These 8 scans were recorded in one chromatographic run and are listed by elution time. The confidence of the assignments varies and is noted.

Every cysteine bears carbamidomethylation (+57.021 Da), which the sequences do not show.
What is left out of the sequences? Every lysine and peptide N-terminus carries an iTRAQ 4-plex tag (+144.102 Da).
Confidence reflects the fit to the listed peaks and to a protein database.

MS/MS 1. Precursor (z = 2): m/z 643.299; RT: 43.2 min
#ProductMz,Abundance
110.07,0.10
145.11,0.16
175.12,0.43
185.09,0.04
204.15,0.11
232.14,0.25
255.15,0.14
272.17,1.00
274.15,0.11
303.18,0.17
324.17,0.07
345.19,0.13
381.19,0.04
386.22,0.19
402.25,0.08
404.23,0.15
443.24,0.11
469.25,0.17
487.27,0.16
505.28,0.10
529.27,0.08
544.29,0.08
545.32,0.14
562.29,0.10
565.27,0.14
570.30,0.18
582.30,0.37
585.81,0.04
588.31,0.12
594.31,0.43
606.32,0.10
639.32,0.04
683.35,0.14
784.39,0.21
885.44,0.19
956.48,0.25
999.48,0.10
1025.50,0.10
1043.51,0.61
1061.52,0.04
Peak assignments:
mz,ion
145.11,tag ion
175.12,y1
185.09,PS internal
204.15,a1
232.14,b1
255.15,y2-NH3
272.17,y2
303.18,b2
386.22,b3-H2O
404.23,b3
487.27,b4-H2O
505.28,b4
582.30,y6-H3PO4
588.31,b5-H2O
594.31,precursor-H3PO4++
606.32,b5
683.35,y7-H3PO4
784.39,y8-H3PO4
885.44,y9-H3PO4
956.48,y10-H3PO4
Peptide: SATTTPSGS[Phospho]PR 0.90; or SATTTPS[Phospho]GSPR 0.10
Bond coverage: 7 of 10; Residues the ladder does not order: P6-S9

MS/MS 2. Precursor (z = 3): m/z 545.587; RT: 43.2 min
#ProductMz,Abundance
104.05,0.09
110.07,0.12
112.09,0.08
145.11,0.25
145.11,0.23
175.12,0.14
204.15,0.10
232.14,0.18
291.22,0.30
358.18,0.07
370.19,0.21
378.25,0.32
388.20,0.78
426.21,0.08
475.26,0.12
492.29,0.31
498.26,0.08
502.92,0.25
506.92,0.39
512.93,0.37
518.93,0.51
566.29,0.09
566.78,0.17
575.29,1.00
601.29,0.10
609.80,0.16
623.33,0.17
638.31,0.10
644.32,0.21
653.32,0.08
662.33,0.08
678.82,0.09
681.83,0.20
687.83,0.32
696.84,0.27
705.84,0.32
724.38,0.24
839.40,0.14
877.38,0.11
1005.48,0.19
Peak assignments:
mz,ion
104.05,imm M
112.09,imm R-NH3
145.11,tag ion
204.15,a1
232.14,b1
291.22,y1
378.25,y2
388.20,b3-H3PO4
426.21,PGRD internal
475.26,y3-NH3
492.29,y3
498.26,y7++
512.93,precursor-H3PO4+++
566.29,y9-H2O++
566.78,y9-NH3++
575.29,y9++
609.80,y10-H3PO4++
623.33,y4
653.32,y11-H3PO4++
724.38,y5
839.40,y6
Peptide: SSS[Phospho]PGRDTMNSK 0.95
Bond coverage: 9 of 11; Residues the ladder does not order: S2-S3, P4-G5

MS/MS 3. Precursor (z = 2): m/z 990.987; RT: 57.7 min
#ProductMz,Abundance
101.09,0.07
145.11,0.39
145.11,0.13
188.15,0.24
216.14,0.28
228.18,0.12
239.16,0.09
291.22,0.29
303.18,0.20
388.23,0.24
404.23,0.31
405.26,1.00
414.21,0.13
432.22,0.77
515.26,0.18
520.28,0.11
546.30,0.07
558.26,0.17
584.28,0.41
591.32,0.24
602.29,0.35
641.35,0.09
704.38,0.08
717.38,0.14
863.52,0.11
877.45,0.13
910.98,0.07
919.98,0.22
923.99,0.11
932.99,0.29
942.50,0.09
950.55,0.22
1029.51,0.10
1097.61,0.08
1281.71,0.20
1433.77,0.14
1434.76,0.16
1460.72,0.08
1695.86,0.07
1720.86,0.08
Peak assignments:
mz,ion
145.11,tag ion
188.15,a1
216.14,b1
291.22,y1
303.18,b2
388.23,y2-NH3
404.23,a3
405.26,y2
414.21,b3-H2O
432.22,b3
515.26,b4-H2O
520.28,y3
546.30,SKAD internal
591.32,y4
602.29,b5-H3PO4
641.35,y9++
863.52,y5
950.55,y6
1097.61,y7
1281.71,y9
Peptide: ASETS[Phospho]PSFSKADNK 0.90; or ASET[Phospho]SPSFSKADNK 0.10
Bond coverage: 11 of 13; Residues the ladder does not order: T4-S5, P6-S7

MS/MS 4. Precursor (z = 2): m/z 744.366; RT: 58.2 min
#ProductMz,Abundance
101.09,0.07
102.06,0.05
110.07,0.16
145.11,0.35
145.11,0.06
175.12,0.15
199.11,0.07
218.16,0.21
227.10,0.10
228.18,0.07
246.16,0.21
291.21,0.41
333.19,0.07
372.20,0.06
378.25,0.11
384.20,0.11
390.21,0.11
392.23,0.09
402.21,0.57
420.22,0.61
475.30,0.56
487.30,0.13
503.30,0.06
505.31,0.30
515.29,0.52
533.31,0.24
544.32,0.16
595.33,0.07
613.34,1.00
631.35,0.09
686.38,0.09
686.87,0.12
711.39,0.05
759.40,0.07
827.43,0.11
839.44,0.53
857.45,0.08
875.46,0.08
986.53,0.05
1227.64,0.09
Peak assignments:
mz,ion
102.06,imm E
145.11,tag ion
199.11,PE-CO internal
218.16,a1
227.10,PE internal
246.16,b1
291.21,y1
333.19,b2
378.25,y2
392.23,a3
402.21,b3-H2O
420.22,b3
475.30,y3
505.31,a4
515.29,b4-H2O
533.31,b4
544.32,y4-H3PO4
631.35,y5-H3PO4
759.40,b6
857.45,y7-H3PO4
Peptide: TSSLPESS[Phospho]PSK 0.95
Bond coverage: 8 of 10; Residues the ladder does not order: P5-E6, S7-S8

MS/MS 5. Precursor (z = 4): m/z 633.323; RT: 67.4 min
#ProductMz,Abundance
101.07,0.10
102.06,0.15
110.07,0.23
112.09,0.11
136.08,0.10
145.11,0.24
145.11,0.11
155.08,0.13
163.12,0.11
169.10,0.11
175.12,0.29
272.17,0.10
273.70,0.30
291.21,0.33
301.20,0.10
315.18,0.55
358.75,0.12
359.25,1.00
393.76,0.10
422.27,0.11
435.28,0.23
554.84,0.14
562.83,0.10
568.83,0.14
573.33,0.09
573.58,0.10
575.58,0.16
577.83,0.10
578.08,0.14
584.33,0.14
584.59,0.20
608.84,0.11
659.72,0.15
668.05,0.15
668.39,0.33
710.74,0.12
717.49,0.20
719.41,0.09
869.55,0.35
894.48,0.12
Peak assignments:
mz,ion
101.07,imm Q
112.09,imm R-NH3
145.11,tag ion
273.70,y2-NH3++
291.21,y1
315.18,b2-H3PO4
359.25,y4++
393.76,y5-H3PO4++
608.84,precursor-H3PO4++++
717.49,y4
Peptide: TS[Phospho]PPRLGSQTGPAATS[Phospho]PGKK 0.45; or T[Phospho]SPPRLGSQTGPAATS[Phospho]PGKK 0.05

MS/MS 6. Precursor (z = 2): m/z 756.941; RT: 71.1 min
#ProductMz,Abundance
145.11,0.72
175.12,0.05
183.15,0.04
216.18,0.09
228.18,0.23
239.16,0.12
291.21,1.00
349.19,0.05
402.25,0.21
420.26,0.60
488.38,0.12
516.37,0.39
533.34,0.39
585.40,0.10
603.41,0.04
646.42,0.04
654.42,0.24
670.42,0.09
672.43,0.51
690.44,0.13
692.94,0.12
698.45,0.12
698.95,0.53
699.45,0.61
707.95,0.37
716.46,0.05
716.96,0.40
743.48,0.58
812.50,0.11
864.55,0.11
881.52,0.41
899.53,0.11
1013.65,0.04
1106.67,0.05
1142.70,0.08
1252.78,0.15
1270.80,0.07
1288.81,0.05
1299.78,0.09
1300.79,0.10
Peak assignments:
mz,ion
145.11,tag ion
216.18,a1
291.21,y1
402.25,y2-H2O
420.26,y2
488.38,a2
516.37,b2
533.34,y3
585.40,b3-H2O
603.41,b3
646.42,y4
672.43,b4-H3PO4
707.95,precursor-H3PO4++
743.48,y5
812.50,y6-H3PO4
899.53,y7-H3PO4
Peptide: VKSS[Phospho]PLIEK 0.99
Bond coverage: 7 of 8; Residues the ladder does not order: V1-K2

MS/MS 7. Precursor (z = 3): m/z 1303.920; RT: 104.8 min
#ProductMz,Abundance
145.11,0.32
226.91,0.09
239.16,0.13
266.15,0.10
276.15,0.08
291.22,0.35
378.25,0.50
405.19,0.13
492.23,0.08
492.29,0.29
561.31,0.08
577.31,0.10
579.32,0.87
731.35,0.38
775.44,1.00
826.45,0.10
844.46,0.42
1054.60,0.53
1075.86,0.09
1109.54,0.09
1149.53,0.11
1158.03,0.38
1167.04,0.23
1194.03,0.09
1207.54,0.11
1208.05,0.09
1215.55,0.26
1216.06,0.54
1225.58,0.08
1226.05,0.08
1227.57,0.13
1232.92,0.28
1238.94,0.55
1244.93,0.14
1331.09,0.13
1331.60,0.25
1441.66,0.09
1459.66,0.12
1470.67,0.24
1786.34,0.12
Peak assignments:
mz,ion
145.11,tag ion
276.15,b1
291.22,y1
378.25,y2
405.19,b2
492.23,b3
492.29,y3
561.31,y4-H2O
579.32,y4
731.35,b6-H3PO4
775.44,y6
844.46,y7-H3PO4
1054.60,y9-H3PO4
1158.03,b19-H3PO4++
1215.55,b20-H3PO4++
1216.06,b20-H3PO4++ 13C
1226.05,y20-H2O++
Peptide: MESLGS[Phospho]PRTEEDRENTQIDDTEPLS[Phospho]PVSNSK 0.75; or MESLGSPRTEEDRENTQIDDT[Phospho]EPLS[Phospho]PVSNSK 0.05

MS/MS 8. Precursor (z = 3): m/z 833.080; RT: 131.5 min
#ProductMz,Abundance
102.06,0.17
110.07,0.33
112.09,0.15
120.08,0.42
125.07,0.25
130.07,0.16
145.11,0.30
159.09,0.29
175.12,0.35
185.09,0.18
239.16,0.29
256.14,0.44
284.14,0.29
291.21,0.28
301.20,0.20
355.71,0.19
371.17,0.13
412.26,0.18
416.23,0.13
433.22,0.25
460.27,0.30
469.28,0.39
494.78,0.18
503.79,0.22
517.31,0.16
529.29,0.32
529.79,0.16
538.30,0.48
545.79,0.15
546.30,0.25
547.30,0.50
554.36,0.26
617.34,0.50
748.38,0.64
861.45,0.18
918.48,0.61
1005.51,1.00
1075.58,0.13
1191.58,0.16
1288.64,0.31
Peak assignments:
mz,ion
110.07,imm H
112.09,imm R-NH3
145.11,tag ion
159.09,imm W
175.12,y1
185.09,SP internal
256.14,PW-CO internal
284.14,PW internal
355.71,b4-H3PO4++
371.17,SPW internal
412.26,b5-H3PO4++
433.22,y4
469.28,b6-H3PO4++
546.30,y5
554.36,b2
617.34,y6
748.38,y7
861.45,y8
918.48,y9
1005.51,y10
1191.58,y11
1288.64,y12
Peptide: HKSS[Phospho]LNSSPWSGLMALGNSR 0.70; or HKS[Phospho]SLNSSPWSGLMALGNSR 0.30

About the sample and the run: Sample origin: Mus musculus. Urea/thiourea lysis, reduction/alkylation, trypsin digestion, 4-plex iTRAQ labelling, phosphopeptide enrichment into single, multi and non-phosphorylated pools, offline HILIC fractionation (10 fractions), DDA on Q Exactive Plus. Conditions of this sample: material: primary astrocytes; extract: singly phosphorylated peptides; fraction: 2. The digestion used trypsin.